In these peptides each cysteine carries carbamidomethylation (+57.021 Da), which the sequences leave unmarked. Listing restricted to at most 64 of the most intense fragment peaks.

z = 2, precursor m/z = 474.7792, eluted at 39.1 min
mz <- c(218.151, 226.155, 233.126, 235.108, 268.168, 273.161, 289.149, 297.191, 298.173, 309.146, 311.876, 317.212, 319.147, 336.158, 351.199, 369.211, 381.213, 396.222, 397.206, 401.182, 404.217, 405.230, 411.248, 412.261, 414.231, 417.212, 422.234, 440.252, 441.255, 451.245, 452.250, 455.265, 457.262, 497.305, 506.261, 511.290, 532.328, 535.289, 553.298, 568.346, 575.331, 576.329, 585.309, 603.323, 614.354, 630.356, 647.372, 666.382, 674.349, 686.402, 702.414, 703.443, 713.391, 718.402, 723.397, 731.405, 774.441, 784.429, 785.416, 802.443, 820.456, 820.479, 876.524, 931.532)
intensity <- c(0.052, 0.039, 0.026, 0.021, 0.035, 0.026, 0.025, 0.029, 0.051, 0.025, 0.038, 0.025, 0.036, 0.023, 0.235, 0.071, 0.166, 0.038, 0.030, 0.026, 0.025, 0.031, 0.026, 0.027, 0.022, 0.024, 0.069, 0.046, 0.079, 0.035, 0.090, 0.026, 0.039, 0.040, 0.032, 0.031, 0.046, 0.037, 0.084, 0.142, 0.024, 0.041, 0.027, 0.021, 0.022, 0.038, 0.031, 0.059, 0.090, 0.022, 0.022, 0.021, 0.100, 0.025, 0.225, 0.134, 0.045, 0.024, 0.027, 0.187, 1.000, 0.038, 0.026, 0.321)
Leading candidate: KPGLTAYAK
Estimated probability: 99%
PTMs: none | Share of listed intensity explained: 57% | Cleavages seen: 8 of 8 | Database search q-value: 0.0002 | Source protein: TonB-dependent receptor (CCNA_02910, A0A0H3CBS1) | Order not fixed by the main ion series: none
Fragment annotation:
218.151,y(2)
226.155,b(2)
235.108,int(AY)
336.158,int(TAY)
369.211,int(PGLT)
381.213,y(3)
440.252,int(PGLTA)
452.250,y(4)
497.305,b(5)
535.289,y(5)-H2O
553.298,y(5)
568.346,b(6)
666.382,y(6)
713.391,b(7)-H2O
723.397,y(7)
731.405,b(7)
784.429,b(8)-H2O
785.416,b(8)-NH3
802.443,b(8)
820.456,y(8)

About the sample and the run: Derived from Caulobacter vibrioides NA1000. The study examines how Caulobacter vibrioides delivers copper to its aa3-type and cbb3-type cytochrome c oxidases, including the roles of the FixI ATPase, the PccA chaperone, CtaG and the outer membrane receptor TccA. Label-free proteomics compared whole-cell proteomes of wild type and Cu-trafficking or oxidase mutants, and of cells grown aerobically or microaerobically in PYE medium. Recorded for this sample: strain: NA1000; material: whole cells. The digest was prepared with trypsin. Instrument = timsTOF Pro.